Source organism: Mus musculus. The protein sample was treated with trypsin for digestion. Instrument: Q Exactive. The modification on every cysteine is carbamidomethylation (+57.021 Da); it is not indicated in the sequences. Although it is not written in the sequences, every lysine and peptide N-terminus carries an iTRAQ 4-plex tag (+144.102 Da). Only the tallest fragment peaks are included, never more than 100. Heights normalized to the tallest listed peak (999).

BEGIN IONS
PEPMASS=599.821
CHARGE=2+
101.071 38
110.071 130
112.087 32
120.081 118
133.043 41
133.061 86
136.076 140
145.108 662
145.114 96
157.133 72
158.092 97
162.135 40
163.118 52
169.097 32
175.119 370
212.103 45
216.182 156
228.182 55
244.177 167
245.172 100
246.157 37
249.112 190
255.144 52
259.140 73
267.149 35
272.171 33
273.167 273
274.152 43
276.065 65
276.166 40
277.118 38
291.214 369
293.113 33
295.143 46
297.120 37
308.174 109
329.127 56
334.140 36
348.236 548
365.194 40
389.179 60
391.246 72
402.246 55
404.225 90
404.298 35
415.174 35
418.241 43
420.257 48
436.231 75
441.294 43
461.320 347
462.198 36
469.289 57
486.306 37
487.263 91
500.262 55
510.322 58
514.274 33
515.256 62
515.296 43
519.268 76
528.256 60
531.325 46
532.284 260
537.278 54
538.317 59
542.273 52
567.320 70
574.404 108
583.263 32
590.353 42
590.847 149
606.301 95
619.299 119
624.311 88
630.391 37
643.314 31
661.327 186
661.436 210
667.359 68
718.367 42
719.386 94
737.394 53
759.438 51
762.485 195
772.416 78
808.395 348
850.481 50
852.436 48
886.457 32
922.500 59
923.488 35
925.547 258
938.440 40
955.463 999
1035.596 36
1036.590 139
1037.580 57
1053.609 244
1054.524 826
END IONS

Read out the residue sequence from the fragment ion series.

At charge 2+, a precursor m/z of 599.821 gives a neutral mass of 1197.627 Da.

For the y series, read from the C-terminus and start from water plus a proton (19.018):
y1 175.119: +156.101 = R
y2 276.166: +101.047 = T
y? 404.225: +128.059 = a gap that could be Q, or A + G
y? 532.284: +128.059 = Q
y? 661.327: +129.043 = E
y? 808.395: +147.068 = F
y? 955.463: +147.068 = F
How far from the last y ion to MH+? 243.17 = V with the terminal +144.10

b fragments, read from the N-terminus, starting with one proton (1.007):
b1 244.177: +243.170 = V with the terminal +144.10
b2 391.246: +147.069 = F
b3 538.317: +147.071 = F
b4 667.359: +129.042 = E
b6 852.436: +185.077 = a gap that could be A + N, or G + Q
Last b ion to MH+ minus water: 328.19 = a gap (residues unknown)

The complement of y 404.225 lies 57.02 from b 852.436: G
The complement of y 276.166 lies 71.04 from b 852.436: A

The assignment is VFFEQGATR, and calculation gives its mass as 1197.626 Da.

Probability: 99%
Identified fragments:
- Q immonium, 101.071
- R-NH3 immonium, 112.087
- F immonium, 120.081
- cleaved tag, 145.108
- y1-NH3, 158.092
- y1, 175.119
- a1, 216.182
- b1, 244.177
- y2-NH3, 259.140
- y2, 276.166
- b2, 391.246
- y4, 404.225
- FEQG internal, 462.198
- a3, 510.322
- y5-H2O, 514.274
- y5-NH3, 515.256
- y5, 532.284
- b3, 538.317
- y6-H2O, 643.314
- y6, 661.327
- b4, 667.359
- y7, 808.395
- b6, 852.436
- y8-NH3, 938.440
- y8, 955.463